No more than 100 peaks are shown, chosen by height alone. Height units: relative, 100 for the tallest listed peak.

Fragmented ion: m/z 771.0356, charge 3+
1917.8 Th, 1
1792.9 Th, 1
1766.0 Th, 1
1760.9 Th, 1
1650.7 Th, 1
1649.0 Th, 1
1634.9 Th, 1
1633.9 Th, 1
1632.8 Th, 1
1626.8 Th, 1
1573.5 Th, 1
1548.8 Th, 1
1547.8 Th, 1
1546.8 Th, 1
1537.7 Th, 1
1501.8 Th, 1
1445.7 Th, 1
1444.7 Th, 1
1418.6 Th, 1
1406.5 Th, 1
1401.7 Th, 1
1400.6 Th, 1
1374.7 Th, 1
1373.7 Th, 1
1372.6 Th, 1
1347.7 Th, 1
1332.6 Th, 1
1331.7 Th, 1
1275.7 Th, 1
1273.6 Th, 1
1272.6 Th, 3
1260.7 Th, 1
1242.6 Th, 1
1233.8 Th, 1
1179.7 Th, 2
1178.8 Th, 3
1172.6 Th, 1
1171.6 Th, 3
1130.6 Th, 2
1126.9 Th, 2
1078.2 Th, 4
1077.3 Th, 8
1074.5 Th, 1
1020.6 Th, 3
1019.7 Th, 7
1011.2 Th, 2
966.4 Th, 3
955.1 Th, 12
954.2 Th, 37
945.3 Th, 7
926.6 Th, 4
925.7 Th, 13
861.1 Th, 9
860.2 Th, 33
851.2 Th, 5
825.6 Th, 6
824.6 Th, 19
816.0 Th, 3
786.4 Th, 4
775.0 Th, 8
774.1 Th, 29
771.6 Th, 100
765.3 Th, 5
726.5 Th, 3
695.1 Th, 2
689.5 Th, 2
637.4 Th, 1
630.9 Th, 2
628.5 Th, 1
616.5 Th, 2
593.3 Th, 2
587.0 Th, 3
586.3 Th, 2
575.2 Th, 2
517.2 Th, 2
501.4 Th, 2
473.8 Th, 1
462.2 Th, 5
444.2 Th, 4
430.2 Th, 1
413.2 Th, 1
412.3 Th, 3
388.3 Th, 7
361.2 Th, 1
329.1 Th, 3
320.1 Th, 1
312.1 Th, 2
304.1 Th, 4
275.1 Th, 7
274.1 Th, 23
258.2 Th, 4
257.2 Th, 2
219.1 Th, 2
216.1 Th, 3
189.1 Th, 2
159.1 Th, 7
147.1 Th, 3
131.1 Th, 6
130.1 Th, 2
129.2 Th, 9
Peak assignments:
  954.2 y18²⁺
  860.2 y16²⁺
  774.1 y14²⁺
  274.1 b3
  824.6 y15²⁺
  925.7 y17²⁺
  129.2 y1-H2O or y2-H2O²⁺
  1077.3 y20²⁺
  1019.7 y19²⁺
  159.1 b2
  275.1 y2
  388.3 y3
  131.1 a2
  765.3 b8
  851.2 y16-H2O²⁺
  462.2 b5
  786.4 y7-H2O
  258.2 y2-NH3
  444.2 b5-H2O
  1171.6 y10-NH3
  147.1 y1
  257.2 y2-H2O
  593.3 b6
  689.5 y6
  501.4 y4
  575.2 b6-H2O
  1172.6 y10-NH3 13C
  1275.7 y11
  1546.8 y14
  1547.8 y14 13C
Proposed sequence: SADMGMATPSSSVERDSTILQK, 99%
Formula: C93H159N27O37S2
Monoisotopic mass: 2310.0832 Da
Intensity explained: 52%
Bond coverage: 13 of 21
Source protein: Probable helicase senataxin (Setx, A2AKX3)
Position in protein: 1189-1210
Protein's organism: Mus musculus
Precursor neutral mass: 2310.085 Da
Order taken from the database: S1-A2, P9-S11, S12-D16, S17-T18

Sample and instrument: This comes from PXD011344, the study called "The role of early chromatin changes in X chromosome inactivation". Material from Mus musculus was analysed. Recorded for this sample: strain: TX1072 female embryonic stem cell line or derived clone; material: embryonic stem cell nuclear extract; extract: anti-FLAG immunoprecipitation, on-bead digest. Protease used: trypsin. The peptide ions were fragmented by HCD; the mass spectrometer was Orbitrap Fusion. Low-resolution MS/MS; allow 0.5 m/z on fragment masses.